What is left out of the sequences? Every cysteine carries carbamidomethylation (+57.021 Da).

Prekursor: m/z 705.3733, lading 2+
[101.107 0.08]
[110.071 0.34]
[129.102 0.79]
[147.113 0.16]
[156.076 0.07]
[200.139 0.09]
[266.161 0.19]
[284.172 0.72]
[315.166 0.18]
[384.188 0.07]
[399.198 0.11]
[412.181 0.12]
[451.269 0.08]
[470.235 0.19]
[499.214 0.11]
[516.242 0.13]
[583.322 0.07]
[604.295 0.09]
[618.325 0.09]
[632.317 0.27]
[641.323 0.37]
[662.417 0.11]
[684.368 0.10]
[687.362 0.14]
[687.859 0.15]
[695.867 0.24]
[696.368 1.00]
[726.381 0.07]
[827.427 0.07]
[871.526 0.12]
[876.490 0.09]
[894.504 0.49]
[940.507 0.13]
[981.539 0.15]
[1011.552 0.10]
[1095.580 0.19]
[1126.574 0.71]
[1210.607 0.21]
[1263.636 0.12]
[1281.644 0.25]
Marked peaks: 101.107 = a1, 110.071 = imm. H, 129.102 = y1-H2O, 147.113 = y1, 200.139 = b2, 266.161 = y2-H2O, 284.172 = y2, 315.166 = b3, 399.198 = y3, 412.181 = b4-NH3, 470.235 = y4, 499.214 = b5-NH3, 516.242 = b5, 583.322 = y5, 632.317 = b12++, 641.323 = y12++, 684.368 = y6, 696.368 = prec-H2O++, 726.381 = b7, 827.427 = b8, 876.490 = y8-H2O, 894.504 = y8, 940.507 = b9, 981.539 = y9, 1011.552 = b10, 1095.580 = y10, 1126.574 = b11, 1210.607 = y11, 1263.636 = b12, 1281.644 = y12
Interpretation: KADNSPLTIADHK
Probability correct: 99%
PTMs: none
Calculated monoisotopic mass: 1408.7310 Da
Matched intensity: 87%
Bond coverage: 11 of 12
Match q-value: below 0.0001
Protein: 3'(2'),5'-bisphosphate nucleotidase CysQ (cysQ, A0AAQ0RTL5)
Protein positions: 36-48
Organism: Bacteroides intestinalis
Observed mass: 1408.732 Da
Stretches of unproven order: P6-L7

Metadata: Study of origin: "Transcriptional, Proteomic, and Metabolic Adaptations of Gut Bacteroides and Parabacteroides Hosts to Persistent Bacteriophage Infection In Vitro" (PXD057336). Peptides were generated by digestion with trypsin. Fragmentation was carried out by HCD, with Orbitrap Exploris 480 as the instrument.